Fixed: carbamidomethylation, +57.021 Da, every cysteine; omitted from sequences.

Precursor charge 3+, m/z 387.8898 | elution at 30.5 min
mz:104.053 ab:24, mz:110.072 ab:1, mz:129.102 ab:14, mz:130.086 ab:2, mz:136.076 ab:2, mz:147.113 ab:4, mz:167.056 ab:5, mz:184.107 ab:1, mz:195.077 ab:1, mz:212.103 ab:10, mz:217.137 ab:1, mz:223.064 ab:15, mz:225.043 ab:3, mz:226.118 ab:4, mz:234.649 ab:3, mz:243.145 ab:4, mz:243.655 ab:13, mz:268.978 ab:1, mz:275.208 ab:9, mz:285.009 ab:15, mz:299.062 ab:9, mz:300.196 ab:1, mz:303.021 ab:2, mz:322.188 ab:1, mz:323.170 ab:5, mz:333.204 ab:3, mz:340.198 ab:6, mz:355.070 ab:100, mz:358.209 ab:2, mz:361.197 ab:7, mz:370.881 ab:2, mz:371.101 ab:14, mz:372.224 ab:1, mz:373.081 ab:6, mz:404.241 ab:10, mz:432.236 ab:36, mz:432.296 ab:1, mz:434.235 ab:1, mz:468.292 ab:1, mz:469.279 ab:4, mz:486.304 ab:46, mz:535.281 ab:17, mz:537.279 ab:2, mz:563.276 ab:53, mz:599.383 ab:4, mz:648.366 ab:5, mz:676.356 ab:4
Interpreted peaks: y1 (147.113); y2 (275.208); y4 (486.304); y4^2 (243.655); y5 (599.383); y5^2 (300.196); b3 (361.197); b4 (432.236); b5 (563.276); b6 (676.356); y1-H2O (129.102); y1-NH3 (130.086); y3-NH3 (372.224); y4-H2O (468.292); y4-NH3 (469.279); a3 (333.204); a4 (404.241); a5 (535.281); a6 (648.366); int. PN-CO (184.107); int. PN (212.103); int. NK (243.145); int. PNK (340.198); Imm-M (104.053)
Leading candidate: RGFAMLPNKK
Reliability: 99%
Formula: C52H88N16O12S | Calculated mass: 1160.6488 Da | Error: -1.1 ppm | Bond coverage: 6 of 9 | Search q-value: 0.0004 | From protein: Vitamin K-dependent protein S (Pros1, Q08761) | Observed mass: 1160.648 Da

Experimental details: Species of origin: Mus musculus. 5 µL CSF denatured in urea/thiourea, reduced with DTT, alkylated with IAA, digested with LysC and trypsin, desalted on C18 StageTips; label-free 270 min nanoLC on 50 cm PepMap C18, Q Exactive top-10 DDA, two technical replicates. Sample details: material: cerebrospinal fluid; time: adult. The protease here was trypsin. Instrument = Q Exactive; fragmentation = HCD.